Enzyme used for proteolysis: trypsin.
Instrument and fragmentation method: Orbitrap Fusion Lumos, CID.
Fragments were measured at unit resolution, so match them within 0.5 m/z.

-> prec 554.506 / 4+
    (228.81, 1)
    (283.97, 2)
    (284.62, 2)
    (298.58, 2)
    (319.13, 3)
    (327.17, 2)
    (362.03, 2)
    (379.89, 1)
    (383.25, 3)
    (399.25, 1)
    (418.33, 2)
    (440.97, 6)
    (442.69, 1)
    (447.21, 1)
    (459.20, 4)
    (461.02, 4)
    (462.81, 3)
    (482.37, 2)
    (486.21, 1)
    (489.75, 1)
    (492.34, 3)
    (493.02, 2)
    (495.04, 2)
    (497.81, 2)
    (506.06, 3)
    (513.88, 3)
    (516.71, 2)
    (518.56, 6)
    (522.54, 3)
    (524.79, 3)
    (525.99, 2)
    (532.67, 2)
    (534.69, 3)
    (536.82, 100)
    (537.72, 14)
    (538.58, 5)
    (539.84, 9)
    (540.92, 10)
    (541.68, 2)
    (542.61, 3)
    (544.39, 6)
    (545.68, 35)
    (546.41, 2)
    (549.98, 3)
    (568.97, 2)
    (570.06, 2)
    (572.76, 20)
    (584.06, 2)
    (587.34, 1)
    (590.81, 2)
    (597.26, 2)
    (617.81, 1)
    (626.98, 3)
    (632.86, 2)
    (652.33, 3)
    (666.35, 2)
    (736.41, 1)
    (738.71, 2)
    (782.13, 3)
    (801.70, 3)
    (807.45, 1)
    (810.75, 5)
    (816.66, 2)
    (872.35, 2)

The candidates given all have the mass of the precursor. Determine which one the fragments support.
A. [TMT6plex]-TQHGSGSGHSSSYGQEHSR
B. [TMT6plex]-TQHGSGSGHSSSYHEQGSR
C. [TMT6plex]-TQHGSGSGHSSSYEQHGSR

Candidate C.

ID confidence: near certain, 99%
Identified fragments: y3 319.13; b2 459.20; b9^2+ 539.84; y16^3+ 540.92; y12^2+ 666.35